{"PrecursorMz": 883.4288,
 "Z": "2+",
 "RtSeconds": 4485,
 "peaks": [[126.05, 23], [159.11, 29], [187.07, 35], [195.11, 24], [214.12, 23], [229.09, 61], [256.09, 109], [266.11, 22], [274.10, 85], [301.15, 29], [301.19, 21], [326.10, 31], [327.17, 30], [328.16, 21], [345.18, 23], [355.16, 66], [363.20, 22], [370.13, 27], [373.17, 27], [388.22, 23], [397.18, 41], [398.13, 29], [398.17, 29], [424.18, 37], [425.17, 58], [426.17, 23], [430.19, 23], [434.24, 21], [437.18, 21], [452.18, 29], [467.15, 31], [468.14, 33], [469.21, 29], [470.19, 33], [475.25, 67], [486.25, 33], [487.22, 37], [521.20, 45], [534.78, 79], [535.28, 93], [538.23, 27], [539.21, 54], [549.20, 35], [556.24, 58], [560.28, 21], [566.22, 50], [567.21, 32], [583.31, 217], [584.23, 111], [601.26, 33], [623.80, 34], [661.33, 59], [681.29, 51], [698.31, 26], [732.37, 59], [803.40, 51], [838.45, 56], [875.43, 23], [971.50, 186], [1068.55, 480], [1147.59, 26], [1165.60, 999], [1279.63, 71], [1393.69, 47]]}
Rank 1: GESVNNPPPAAAWSSGPK [0.99]
Elemental formula: C77H116N22O26
Matched intensity: 79%
Stretches of unproven order: G1-E2, P9-A10, G16-K18
Fragment annotation: b2 187.07; PP internal 195.11; VN internal 214.12; NN internal 229.09; b3-H2O 256.09; b3 274.10; SVN internal 301.15; y3 301.19; VNN internal 328.16; a4 345.18; b4-H2O 355.16; PPPA internal 363.20; b4 373.17; y4 388.22; ESVN internal 430.19; PPPAA internal 434.24; b5-H2O 469.21; b5-NH3 470.19; y5 475.25; y10++ 486.25; b5 487.22; y11++ 534.78; y11++ iso1 535.28; y12++ 583.31; b6-NH3 584.23; b6 601.26; y6 661.33; b7-NH3 681.29; b7 698.31; y7 732.37; y8 803.40; y10 971.50; y11 1068.55; y12-H2O 1147.59; y12 1165.60; y13 1279.63; y14 1393.69

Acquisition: The sample material stems from Arabidopsis thaliana. The sample: material: seedlings; time: 8 days growth, 6 h biotin labelling; medium: liquid medium; extract: streptavidin-purified biotinylated proteins, on-bead trypsin digest. Protease used: trypsin. The experiment used Q Exactive Plus as its mass spectrometer.